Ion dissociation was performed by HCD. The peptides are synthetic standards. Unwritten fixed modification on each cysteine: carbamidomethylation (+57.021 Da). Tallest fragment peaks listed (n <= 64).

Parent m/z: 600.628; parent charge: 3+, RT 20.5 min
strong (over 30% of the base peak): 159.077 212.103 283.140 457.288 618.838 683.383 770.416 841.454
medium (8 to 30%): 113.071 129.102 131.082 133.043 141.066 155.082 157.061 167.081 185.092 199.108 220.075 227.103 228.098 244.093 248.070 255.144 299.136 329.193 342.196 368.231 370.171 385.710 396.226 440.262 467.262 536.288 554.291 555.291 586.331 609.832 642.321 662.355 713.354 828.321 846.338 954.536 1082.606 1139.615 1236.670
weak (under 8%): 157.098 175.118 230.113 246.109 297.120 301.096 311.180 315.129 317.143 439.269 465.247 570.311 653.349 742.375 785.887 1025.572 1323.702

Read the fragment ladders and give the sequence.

The precursor is at m/z 600.628, its charge is 3+, and its neutral mass is 1798.862 Da.

y-ion ladder, read starting at the C-terminus, from H2O plus a proton (19.018):
y? 457.288: +438.270 = a stretch that the mass alone does not identify
y? 586.331: +129.043 = E
y? 683.383: +97.052 = P
y? 770.416: +87.033 = S
y? 841.454: +71.038 = A
y? 954.536: +113.082 = L/I
y? 1025.572: +71.036 = A
y? 1082.606: +57.034 = G
y? 1139.615: +57.009 = G
y? 1236.670: +97.055 = P
y? 1323.702: +87.032 = S
Spacing between the final y ion and MH+: 476.17 = a stretch that the mass alone does not identify

b ladder, read from the N-terminal end, beginning with a proton (1.007):
b2 159.077: +158.070 = maybe A + S, or G + T; order not shown
b3 230.113: +71.036 = A
b4 317.143: +87.030 = S
b? 846.338: +529.195 = a stretch that the mass alone does not identify

Given the precursor mass, the b ion at 317.143 and the y ion at 1323.702 break bonds that are 160.03 apart: C(+57.02)

These singly charged ions give only part of the sequence: [gap 158.070]ASCSPGGALASPE[gap 438.270]. Any L could be I.

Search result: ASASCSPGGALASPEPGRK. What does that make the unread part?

158.070 Da is AS, whose residues add up to 158.069.
438.270 Da is PGRK, whose residues add up to 438.270.
Whole peptide: calculated 1798.863 Da, measured 1798.862.

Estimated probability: 99%
Explained peaks:
129.10 y(1)-H2O
131.08 a(2)
133.04 imm C(cam)
141.07 b(2)-H2O
155.08 PG internal
157.10 SP-CO internal
159.08 b(2)
167.08 SP-H2O internal
185.09 SP internal
199.11 PE-CO internal
212.10 b(3)-H2O
220.08 SC-CO internal
227.10 PE internal
228.10 SAS-H2O internal
230.11 b(3)
246.11 SAS internal
248.07 SC internal
283.14 PGGA internal
299.14 b(4)-H2O
317.14 b(4)
342.20 y(6)++
385.71 y(7)++
396.23 PGGAL internal
440.26 y(4)-NH3
457.29 y(4)
467.26 PGGALA internal
570.31 y(12)++
586.33 y(5)
609.83 y(13)-H2O++
618.84 y(13)++
653.35 y(14)-H2O++
662.36 y(14)++
683.38 y(6)
742.38 y(15)++
770.42 y(7)
785.89 y(16)++
841.45 y(8)
846.34 b(10)
954.54 y(9)
1025.57 y(10)
1082.61 y(11)
1139.62 y(12)
1236.67 y(13)
1323.70 y(14)